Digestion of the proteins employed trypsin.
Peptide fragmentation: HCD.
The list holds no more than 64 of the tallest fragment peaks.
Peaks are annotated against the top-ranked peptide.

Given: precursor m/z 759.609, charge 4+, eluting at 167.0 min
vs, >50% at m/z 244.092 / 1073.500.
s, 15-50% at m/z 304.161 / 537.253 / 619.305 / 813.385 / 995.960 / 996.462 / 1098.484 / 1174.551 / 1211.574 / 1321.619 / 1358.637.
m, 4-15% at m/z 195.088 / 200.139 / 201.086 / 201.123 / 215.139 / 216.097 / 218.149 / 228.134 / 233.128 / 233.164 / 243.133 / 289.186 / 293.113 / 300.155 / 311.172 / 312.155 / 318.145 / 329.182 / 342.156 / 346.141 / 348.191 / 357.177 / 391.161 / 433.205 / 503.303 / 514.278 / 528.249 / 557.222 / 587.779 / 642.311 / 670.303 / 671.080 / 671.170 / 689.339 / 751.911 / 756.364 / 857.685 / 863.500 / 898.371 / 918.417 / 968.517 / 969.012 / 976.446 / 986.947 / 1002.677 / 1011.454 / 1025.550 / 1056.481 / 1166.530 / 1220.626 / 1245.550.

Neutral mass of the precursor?
By the relation M = (m/z − 1.00728) × 4, M is 3034.407 Da.

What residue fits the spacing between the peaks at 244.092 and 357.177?
A residue mass of 113.084, that of leucine or isoleucine (L/I), matches the observed gap of 113.085.

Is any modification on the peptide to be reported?
Negative.

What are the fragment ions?
int. GH at 195.088, int. SL at 201.123, int. EL-CO at 215.139, a3 at 216.097, int. EL at 243.133, b3 at 244.092, int. GEL at 300.155, y2 at 304.161, int. PYG at 318.145, a4 at 329.182, int. FGH at 342.156, int. LFS at 348.191, b4 at 357.177, y3 at 433.205, y9-H2O 2+ at 528.249, y9 2+ at 537.253, int. PSEGGE at 557.222, y10 2+ at 587.779, y5 at 619.305, y6 at 756.364, y7 at 813.385, y8 at 976.446, y18-H2O 2+ at 986.947, y18 2+ at 995.960, y18 2+ 13C at 996.462, y9-NH3 at 1056.481, y9 at 1073.500, y21 2+ at 1166.530, y10 at 1174.551, b12-H2O at 1211.574, y11 at 1321.619, b13 at 1358.637

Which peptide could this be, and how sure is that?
{"GGELFSLFGHPSEGGELFTPYGHSVEER": "99%"}

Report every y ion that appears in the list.
y2, y3, y5, y6, y7, y8, y9, y10, y11, y18 and y21.

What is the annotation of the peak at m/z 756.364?
The peak at m/z 756.364 is assigned to y6, which represents the last 6 residues (HSVEER), charge 1+.

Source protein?
Type I restriction system specificity protein (hsdS-2, Q8KBA9), residues 204 to 231.

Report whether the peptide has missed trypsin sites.
Zero.